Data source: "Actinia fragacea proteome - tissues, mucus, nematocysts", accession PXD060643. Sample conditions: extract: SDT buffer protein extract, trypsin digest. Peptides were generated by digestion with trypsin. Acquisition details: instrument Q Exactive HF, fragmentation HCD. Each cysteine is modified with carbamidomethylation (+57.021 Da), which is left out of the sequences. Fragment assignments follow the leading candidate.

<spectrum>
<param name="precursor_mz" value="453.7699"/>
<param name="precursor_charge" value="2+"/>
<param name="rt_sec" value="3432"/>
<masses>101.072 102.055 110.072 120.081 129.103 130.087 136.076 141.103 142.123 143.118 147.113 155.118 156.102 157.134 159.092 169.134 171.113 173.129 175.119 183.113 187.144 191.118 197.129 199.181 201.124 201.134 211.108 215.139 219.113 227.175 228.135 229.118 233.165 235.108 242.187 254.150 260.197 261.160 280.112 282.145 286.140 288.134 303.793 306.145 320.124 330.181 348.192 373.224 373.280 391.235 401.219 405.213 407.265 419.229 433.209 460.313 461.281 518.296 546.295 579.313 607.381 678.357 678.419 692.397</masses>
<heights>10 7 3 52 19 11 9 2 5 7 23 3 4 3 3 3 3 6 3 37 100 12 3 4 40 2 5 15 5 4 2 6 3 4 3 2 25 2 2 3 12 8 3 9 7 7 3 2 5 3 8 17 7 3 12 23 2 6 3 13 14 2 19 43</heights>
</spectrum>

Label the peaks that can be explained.
imm. F at 120.081, y(1)-H2O at 129.103, y(1)-NH3 at 130.087, int LG-CO at 143.118, y(1) at 147.113, int LG at 171.113, a(2) at 187.144, b(2)-H2O at 197.129, int IL-CO at 199.181, b(2) at 215.139, int IL at 227.175, int FI-CO at 233.165, y(2)-H2O at 242.187, y(2) at 260.197, int FI at 261.160, int LGD at 286.140, int GDF at 320.124, y(3) at 407.265, int LGDF at 433.209, y(5) at 579.313, y(6) at 692.397

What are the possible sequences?
TILGDFIK, 95%